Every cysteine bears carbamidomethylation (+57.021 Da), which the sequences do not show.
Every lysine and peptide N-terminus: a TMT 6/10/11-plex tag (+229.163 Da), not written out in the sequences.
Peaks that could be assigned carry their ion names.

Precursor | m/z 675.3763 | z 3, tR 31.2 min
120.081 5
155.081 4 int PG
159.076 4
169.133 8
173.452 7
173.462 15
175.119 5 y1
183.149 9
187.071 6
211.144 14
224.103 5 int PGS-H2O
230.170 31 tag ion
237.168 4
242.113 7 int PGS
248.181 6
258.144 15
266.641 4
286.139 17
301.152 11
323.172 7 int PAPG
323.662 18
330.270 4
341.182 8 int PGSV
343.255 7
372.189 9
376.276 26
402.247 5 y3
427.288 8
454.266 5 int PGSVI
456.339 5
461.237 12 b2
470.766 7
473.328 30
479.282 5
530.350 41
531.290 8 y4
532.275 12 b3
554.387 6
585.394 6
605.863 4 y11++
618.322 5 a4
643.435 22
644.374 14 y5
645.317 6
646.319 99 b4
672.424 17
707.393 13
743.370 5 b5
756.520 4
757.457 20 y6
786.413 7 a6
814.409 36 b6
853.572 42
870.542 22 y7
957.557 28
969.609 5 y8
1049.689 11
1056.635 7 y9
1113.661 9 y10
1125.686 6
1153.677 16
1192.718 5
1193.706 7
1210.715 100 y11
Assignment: ACANPAPGSVILLENLR (confident, 99%)
Calculated mass: 2023.1087 Da
Matched intensity: 48%
Bonds covered: 14 of 16
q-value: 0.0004
Source protein: Phosphoglycerate kinase 2 (PGK2, P07205)
Protein positions: 107-123
Precursor neutral mass: 2023.107 Da
Residues the ladder does not order: A1-C2, N15-L16

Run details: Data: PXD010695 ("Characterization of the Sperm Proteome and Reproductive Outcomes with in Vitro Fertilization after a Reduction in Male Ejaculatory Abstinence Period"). Origin (species): Homo sapiens. Recorded for this sample: material: sperm from semen; clinical group: normal. Protease used: trypsin. Run on Orbitrap Fusion, fragmented with HCD.